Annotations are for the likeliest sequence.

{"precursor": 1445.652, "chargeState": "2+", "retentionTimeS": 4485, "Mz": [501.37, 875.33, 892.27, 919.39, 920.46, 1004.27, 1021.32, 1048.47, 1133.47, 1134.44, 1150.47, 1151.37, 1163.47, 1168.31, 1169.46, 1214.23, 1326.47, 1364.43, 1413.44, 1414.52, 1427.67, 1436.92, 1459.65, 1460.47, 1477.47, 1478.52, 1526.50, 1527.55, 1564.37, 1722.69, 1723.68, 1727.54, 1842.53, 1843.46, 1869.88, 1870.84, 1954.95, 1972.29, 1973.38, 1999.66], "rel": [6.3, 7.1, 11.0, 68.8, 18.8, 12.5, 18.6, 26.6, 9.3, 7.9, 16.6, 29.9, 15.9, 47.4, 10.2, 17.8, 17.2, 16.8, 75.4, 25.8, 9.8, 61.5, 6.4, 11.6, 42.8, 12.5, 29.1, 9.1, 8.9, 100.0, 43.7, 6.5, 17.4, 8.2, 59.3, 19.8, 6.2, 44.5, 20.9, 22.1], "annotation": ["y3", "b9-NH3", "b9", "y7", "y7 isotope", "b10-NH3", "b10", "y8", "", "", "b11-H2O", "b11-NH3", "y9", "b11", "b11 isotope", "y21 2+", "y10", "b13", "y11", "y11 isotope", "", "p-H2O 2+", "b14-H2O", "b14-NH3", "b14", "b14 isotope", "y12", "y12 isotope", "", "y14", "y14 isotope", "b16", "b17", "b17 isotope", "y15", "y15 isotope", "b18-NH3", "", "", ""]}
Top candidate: AYNDASGNVEFPVISYDEPGTYYYR
Reliability: high, 90%
Formula: C132H180N30O44
Monoisotopic mass: 2889.2770 Da
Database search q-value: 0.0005
Organism: Butyrivibrio fibrisolvens
Observed mass: 2889.289 Da

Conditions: Synthetic consortia of gut-derived bacteria were grown as single cultures, pairwise cultures and four-member communities in YCFA medium with wheat straw fiber or fructose as the carbon source. Proteomes of cell pellets and supernatants were profiled to test how community partners, versus carbon source, shape each species' protein abundance and functional overlap. The sample: medium: YCFA medium. Protease for the digest: trypsin. Fragmentation was done with CID. Expect fragment mass errors of up to 0.5 m/z.